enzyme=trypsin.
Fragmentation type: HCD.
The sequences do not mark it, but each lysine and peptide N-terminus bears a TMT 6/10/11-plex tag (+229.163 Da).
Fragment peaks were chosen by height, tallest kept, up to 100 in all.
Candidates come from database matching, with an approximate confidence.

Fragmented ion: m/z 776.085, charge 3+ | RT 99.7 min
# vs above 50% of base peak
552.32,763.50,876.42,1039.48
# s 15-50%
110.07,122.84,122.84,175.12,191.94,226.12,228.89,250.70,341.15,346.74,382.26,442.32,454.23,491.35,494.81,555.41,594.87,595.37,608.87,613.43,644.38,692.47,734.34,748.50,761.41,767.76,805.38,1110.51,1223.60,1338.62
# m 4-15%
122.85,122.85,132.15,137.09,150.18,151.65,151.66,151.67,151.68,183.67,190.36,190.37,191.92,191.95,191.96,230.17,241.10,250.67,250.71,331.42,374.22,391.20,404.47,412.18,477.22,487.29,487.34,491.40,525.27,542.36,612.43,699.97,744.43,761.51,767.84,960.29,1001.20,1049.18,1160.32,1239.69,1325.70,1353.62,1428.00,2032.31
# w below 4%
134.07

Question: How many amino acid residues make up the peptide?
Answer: 20 residues in total.

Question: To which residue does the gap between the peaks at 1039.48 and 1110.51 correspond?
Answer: The match is alanine (A): gap 71.03, residue mass 71.04.

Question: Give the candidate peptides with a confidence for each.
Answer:
  VILHAPQDIAYAAGSSEAQR [99%]

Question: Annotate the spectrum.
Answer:
  552.32 b8 2+
  763.50 b5
  876.42 y9
  1039.48 y10
  1110.51 y11
  341.15 internal-PQD
  555.41 b3
  692.47 b4
  608.87 b9 2+
  805.38 y8
  644.38 b10 2+
  734.34 y7
  346.74 b4 2+
  110.07 imm. H
  494.81 b7 2+
  442.32 b2
  1338.62 y13
  226.12 internal-PQ
  454.23 internal-PQDI
  1223.60 y12
  382.26 b5 2+
  175.12 y1
  525.27 internal-PQDIA
  230.17 tag ion
  412.18 internal-APQD
  374.22 y3

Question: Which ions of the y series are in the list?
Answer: y1, y3, y7, y8, y9, y10, y11, y12 and y13.

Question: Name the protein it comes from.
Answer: ABC transporter permease (BWR10_05615, A0A807RJZ0), residues 32 to 51 (not unique: other genes encoding it, 3).

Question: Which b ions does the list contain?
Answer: b2, b3, b4, b5, b7, b8, b9 and b10.